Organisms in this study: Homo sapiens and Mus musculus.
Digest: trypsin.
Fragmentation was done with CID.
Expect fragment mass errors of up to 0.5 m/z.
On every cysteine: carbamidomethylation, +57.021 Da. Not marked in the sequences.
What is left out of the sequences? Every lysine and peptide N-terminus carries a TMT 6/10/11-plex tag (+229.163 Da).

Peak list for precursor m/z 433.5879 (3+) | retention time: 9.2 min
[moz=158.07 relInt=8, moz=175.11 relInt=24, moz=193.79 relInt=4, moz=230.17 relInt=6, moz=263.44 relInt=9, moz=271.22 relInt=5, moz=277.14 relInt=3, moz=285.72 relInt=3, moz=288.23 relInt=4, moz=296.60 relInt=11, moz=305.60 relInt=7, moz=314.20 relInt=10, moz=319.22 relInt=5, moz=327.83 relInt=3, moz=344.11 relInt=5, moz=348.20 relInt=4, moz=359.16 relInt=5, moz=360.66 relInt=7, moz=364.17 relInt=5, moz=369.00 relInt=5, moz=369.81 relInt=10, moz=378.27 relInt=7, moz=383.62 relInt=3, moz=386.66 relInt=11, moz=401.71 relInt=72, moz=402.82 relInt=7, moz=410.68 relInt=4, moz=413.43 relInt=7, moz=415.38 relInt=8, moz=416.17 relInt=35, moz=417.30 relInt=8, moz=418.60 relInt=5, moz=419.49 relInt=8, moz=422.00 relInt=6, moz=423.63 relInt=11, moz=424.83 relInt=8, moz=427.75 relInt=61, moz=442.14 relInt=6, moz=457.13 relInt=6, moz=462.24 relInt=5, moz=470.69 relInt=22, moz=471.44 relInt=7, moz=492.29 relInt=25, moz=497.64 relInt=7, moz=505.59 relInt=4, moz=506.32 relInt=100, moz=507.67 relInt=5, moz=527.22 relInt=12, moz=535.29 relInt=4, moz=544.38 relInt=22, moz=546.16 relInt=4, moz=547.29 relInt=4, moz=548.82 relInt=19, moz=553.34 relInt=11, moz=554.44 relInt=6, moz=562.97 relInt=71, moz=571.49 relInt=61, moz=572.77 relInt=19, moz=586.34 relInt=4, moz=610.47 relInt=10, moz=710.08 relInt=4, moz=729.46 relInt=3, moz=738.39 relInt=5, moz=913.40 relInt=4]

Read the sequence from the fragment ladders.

The precursor is at m/z 433.5879, its charge is 3+, and its neutral mass is 1297.742 Da.

y series | from C-terminus | start H2O + H+ (19.018):
y1 175.11: +156.09 = R
y2 288.23: +113.12 = L/I
y3 359.16: +70.93 = A
y4 416.17: +57.01 = G
y5 544.38: +128.21 = Q
y7 729.46: +185.08 = a gap that fits A + N, or G + Q (order open)
y9 913.40: +183.94 = a gap that fits A + L/I, or P + S (order open)
MH+ - last y ion: 385.35 = R with the terminal +229.16

These singly charged ions give only part of the sequence: R[gap 183.94][gap 185.08]QGALR. Leu and Ile weigh the same, so both are written L.

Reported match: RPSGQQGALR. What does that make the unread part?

Gap 183.94 -> PS (184.085)
Gap 185.08 -> GQ (185.080)
The whole peptide comes to 1297.742 Da, against 1297.742 measured.

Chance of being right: 99%
Assignments: {"506.32": "b8(2+)", "562.97": "b9(2+)", "427.75": "p-H2O(3+)", "416.17": "y4", "175.11": "y1", "544.38": "y5", "470.69": "b7(2+)", "527.22": "y5-NH3", "553.34": "b3-NH3", "610.47": "b4-NH3", "314.20": "b4(2+)", "417.30": "y4 M+1", "158.07": "y1-NH3", "378.27": "b5(2+)", "271.22": "y2-NH3", "359.16": "y3", "913.40": "y9", "288.23": "y2", "729.46": "y7"}